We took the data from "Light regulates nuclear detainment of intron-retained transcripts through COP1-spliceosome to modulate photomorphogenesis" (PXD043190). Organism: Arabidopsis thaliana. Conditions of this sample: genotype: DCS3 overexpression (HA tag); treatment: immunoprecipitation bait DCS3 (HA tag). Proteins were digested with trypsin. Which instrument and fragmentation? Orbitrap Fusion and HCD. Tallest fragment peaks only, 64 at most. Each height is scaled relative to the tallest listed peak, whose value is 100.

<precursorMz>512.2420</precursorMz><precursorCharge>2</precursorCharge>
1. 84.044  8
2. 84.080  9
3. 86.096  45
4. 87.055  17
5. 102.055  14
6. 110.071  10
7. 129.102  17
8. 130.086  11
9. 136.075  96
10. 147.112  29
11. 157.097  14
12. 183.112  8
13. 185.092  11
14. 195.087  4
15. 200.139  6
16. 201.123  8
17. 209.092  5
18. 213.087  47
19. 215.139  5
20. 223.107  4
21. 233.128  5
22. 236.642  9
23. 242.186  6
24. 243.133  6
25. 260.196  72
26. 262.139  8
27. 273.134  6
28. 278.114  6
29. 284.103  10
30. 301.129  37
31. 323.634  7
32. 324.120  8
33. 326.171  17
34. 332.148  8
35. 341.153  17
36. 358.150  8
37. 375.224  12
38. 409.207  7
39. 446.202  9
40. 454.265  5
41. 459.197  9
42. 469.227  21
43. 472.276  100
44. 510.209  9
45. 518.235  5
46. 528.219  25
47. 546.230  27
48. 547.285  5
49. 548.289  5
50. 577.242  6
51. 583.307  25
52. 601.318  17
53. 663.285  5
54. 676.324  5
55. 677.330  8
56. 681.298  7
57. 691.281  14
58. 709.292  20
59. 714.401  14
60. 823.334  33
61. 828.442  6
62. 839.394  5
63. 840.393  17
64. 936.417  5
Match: SPYEWVDK (confidence 99%)
Formula: C48H66N10O15
Error: -1.4 ppm
Matched intensity: 23%
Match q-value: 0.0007
Precursor neutral mass: 1022.469 Da
Explained peaks: 147.11 = y1, 262.14 = y2, 547.29 = y4, 676.32 = y5, 839.39 = y6, 185.09 = b2, 129.10 = y1-H2O, 130.09 = y1-NH3, 157.10 = a2, 84.04 = imm E-H2O, 84.08 = imm K-NH3, 102.06 = imm E, 136.08 = imm Y